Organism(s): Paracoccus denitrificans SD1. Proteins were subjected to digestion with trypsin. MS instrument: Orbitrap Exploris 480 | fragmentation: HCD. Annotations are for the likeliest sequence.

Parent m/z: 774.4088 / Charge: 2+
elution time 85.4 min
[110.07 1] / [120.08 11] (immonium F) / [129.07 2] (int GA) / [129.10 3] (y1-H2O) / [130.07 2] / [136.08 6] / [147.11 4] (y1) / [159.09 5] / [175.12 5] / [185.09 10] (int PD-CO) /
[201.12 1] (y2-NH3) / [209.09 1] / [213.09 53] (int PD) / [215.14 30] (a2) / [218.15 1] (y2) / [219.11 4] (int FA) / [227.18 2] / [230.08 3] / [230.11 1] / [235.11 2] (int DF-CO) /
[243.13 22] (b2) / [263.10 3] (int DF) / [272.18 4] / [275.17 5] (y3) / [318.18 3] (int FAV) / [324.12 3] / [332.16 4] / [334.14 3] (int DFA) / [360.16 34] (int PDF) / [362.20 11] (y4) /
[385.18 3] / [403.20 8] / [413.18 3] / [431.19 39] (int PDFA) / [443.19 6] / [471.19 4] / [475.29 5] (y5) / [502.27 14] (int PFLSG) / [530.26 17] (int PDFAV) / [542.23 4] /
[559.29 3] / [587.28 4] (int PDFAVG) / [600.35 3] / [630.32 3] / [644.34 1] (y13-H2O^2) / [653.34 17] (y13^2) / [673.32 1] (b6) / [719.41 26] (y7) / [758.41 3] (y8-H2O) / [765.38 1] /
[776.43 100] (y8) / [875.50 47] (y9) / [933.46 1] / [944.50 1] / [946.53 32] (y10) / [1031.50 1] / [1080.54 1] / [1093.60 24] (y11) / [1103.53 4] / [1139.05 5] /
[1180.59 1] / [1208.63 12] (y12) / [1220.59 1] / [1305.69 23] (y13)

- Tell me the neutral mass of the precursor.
  A neutral mass of 1546.803 Da follows from (m/z − 1.00728) × 2.

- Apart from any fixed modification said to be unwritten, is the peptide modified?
  The answer is no.

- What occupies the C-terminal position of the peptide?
  K (lysine).

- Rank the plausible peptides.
  IEPDFAVGPFLSGAK - secure, 99%